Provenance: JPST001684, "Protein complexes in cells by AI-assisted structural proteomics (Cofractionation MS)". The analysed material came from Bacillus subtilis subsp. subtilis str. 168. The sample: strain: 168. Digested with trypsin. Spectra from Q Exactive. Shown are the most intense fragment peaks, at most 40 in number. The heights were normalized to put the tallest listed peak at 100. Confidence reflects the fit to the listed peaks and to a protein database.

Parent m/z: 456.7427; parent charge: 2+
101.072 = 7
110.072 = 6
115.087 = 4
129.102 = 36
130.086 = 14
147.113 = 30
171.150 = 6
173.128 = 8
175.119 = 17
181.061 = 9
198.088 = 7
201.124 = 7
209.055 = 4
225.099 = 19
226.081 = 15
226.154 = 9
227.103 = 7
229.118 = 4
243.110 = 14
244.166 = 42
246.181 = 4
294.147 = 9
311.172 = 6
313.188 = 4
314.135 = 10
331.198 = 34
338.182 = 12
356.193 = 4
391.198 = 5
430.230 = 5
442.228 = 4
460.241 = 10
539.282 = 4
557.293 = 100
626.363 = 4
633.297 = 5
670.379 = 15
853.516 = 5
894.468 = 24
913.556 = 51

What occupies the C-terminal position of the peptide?
It is lysine (K).

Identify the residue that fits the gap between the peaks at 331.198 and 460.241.
The peaks are 129.043 apart, matching glutamate (E) with residue mass 129.043.

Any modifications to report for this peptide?
Nope.

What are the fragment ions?
147.113	y1+
244.166	y2+
331.198	y3+
460.241	y4+
557.293	y5+
670.379	y6+
243.110	b2+
356.193	b3+
129.102	y1-H2O+
130.086	y1-NH3+
226.154	y2-H2O+
313.188	y3-H2O+
442.228	y4-H2O+
539.282	y5-H2O+
225.099	b2-H2O+
226.081	b2-NH3+
338.182	b3-H2O+
101.072	a1+
227.103	internal PE
314.135	internal PES

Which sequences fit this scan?
* QNLPESPK | confident

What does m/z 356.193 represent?
The ion at m/z 356.193 is b3+, corresponding to the first 3 residues (QNL), charge 1+.

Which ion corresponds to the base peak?
m/z 557.293 = y5+; the last 5 residues (PESPK), charge 1+.

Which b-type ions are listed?
b2 and b3.

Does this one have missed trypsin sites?
The peptide contains none.